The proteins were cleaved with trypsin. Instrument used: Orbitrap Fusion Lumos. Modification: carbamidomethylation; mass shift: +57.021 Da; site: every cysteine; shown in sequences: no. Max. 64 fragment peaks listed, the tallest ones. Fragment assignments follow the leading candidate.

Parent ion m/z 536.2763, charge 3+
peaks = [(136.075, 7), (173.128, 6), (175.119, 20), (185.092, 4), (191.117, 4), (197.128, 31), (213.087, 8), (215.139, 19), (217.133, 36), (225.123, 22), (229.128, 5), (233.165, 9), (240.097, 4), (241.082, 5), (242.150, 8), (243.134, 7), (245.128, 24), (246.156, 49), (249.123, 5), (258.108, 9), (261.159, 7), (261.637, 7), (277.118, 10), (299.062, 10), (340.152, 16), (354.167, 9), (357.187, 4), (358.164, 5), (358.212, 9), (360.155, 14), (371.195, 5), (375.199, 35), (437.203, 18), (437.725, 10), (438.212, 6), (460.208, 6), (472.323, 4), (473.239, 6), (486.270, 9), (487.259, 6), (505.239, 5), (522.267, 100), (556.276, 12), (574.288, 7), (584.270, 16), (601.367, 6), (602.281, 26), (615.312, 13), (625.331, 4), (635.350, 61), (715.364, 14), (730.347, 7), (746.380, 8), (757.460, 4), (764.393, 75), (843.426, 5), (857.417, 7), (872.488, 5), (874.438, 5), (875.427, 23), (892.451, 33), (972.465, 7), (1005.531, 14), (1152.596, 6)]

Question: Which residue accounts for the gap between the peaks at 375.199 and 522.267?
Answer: Observed 147.068, residue mass 147.068, matched to phenylalanine (F).

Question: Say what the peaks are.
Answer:
mz,ion
522.267,y4
764.393,y6
635.350,y5
246.156,y2
217.133,internal PF-CO
375.199,y3
892.451,y7
602.281,b5
245.128,internal PF
875.427,y7-NH3
225.123,b2-H2O
175.119,y1
215.139,a2
437.203,b4-H2O
340.152,b3-H2O
584.270,b5-H2O
1005.531,y8
360.155,internal DPF
715.364,b6
615.312,internal PFLQE
277.118,internal FE
437.725,y7-H2O++
258.108,internal QE
358.212,internal PFL
233.165,internal FL-CO
486.270,internal PFLQ
746.380,y6-H2O
213.087,internal DP
242.150,internal LQ
574.288,a5
243.134,b2
261.159,internal FL
972.465,b8
261.637,y4++
473.239,internal LDPF
438.212,y7-NH3++
1152.596,y9
371.195,internal LQE
229.128,y2-NH3
843.426,b7
358.164,b3
249.123,internal FE-CO
874.438,y7-H2O
505.239,y4-NH3
185.092,internal DP-CO
625.331,y10++
240.097,internal QE-H2O
357.187,y3-H2O

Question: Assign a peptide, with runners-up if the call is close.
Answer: ELDPFLQELFEAR (high, 99%)

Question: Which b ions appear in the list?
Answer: b2, b3, b5, b6, b7 and b8.

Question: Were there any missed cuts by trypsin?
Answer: There are none.

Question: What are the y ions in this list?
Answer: y1, y2, y3, y4, y5, y6, y7, y8, y9 and y10.